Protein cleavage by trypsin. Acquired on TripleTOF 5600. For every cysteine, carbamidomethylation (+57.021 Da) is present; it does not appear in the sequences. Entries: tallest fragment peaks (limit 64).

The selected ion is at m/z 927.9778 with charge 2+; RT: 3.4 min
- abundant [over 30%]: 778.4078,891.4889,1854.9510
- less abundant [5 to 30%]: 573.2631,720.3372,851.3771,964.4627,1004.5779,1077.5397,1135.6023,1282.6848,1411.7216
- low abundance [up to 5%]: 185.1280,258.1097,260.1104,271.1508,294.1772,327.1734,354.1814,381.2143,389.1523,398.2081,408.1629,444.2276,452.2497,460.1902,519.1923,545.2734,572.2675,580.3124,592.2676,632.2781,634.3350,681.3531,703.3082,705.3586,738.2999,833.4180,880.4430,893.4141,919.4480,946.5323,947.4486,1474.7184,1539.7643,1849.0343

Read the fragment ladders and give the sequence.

The precursor appears at m/z 927.9778 with charge 2+; its neutral mass is 1853.941 Da.

Reading the y ions from the C-terminus, with water plus a proton (19.018) as the start:
y2 294.1772: +275.1594 = a gap that fits F + K (order open)
y3 381.2143: +87.0371 = S
y4 452.2497: +71.0354 = A
y 580.3124: +128.0627 = a gap that fits Q, or A + G (order open)
y 681.3531: +101.0407 = T
y 778.4078: +97.0547 = P
y 891.4889: +113.0811 = L/I
y 1004.5779: +113.0890 = L/I
y 1135.6023: +131.0244 = M
y 1282.6848: +147.0825 = F
y 1411.7216: +129.0368 = E
y 1539.7643: +128.0427 = Q
How far from the last y ion to MH+? 315.18 = an unassigned stretch

b series (read from the N-terminus; start 1.007, a proton):
b2 185.1280: +184.1207 = a gap that fits A + L/I (order open)
b4 444.2276: +259.0996 = a gap that fits C(+57.02) + V, or M + Q (order open)
b5 573.2631: +129.0355 = E
b6 720.3372: +147.0741 = F
b7 851.3771: +131.0399 = M
b8 964.4627: +113.0856 = L/I
b9 1077.5397: +113.0770 = L/I
b 1474.7184: +397.1787 = an unassigned stretch
End of the b ladder to MH+ - H2O: 362.22 = an unassigned stretch

Joining the ladders at b 185.1280 and y 1539.7643: 131.06 = M

From these steps alone: [184.1207 Da]MQEFMLLPT[128.0627 Da]AS[275.1594 Da]. L is written for L/I.

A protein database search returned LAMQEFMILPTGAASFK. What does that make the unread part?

LA accounts for the 184.1207 gap (calc. 184.121).
GA accounts for the 128.0627 gap (calc. 128.059).
FK accounts for the 275.1594 gap (calc. 275.163).
The peptide's calculated mass is 1853.942 Da.

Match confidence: almost certain, 99%
Explained peaks: y2 +FK at 294.1772, y3 +S at 381.2143, y4 +A at 452.2497, y6 +GA at 580.3124, y7 +T at 681.3531, y8 +P at 778.4078, y9 +L at 891.4889, y10 +I at 1004.5779, y11 +M at 1135.6023, y12 +F at 1282.6848, y13 +E at 1411.7216, y14 +Q at 1539.7643, b2 +LA at 185.1280, b4 +MQ at 444.2276, b5 +E at 573.2631, b6 +F at 720.3372, b7 +M at 851.3771, b8 +I at 964.4627, b9 +L at 1077.5397, b14 at 1474.7184, b6-NH3 at 703.3082, b8-NH3 at 947.4486, a5 at 545.2734, parent-NH3 2+ at 919.4480, parent at 1854.9510, internal QE at 258.1097